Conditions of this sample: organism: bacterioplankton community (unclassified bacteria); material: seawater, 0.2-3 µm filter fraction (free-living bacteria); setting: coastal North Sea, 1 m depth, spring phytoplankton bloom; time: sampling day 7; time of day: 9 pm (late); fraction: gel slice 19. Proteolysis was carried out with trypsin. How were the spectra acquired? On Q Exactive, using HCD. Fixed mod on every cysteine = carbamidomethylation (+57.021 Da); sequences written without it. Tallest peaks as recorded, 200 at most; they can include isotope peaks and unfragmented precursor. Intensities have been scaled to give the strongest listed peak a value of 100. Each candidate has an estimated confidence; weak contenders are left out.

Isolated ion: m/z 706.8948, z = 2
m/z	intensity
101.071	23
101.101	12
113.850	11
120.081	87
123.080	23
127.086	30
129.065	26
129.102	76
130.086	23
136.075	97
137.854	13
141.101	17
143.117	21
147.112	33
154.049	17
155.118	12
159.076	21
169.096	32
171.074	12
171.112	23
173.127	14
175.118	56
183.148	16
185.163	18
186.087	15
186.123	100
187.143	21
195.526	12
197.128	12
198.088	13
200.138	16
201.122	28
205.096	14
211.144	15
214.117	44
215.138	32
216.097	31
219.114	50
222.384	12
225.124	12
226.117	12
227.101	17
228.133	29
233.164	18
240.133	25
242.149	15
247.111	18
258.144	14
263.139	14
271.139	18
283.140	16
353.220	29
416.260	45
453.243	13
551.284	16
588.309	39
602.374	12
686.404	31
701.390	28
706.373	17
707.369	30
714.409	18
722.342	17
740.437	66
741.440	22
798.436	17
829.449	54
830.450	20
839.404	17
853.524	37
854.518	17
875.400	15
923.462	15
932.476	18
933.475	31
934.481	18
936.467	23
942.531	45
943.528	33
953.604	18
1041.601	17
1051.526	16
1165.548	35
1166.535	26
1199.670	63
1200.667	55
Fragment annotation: 175.118 -> y1, 416.260 -> y4, 588.309 -> y6, 701.390 -> y7, 829.449 -> y8, 942.531 -> y9, 1041.601 -> y10, 1199.670 -> y12, 214.117 -> b2, 271.139 -> b3, 453.243 -> b5-18, 186.123 -> a2, 240.133 -> int VGT-18, 242.149 -> int GIA, 258.144 -> int VGT, 101.071 -> imm(Q), 830.450 -> y8+i, 943.528 -> y9+i, 1200.667 -> y12+i
Best candidate: NVGTVLQIGDGIAR (99%)
Modified residues: none | Elemental formula: C60H105N19O20 | Precursor mass error: -2.3 ppm | Backbone bonds with an ion: 9 of 13 | Measured neutral mass: 1411.775 Da | Cleavage: one end was not made by the enzyme | Order taken from the database: N1-V2, G9-D10, G11-A13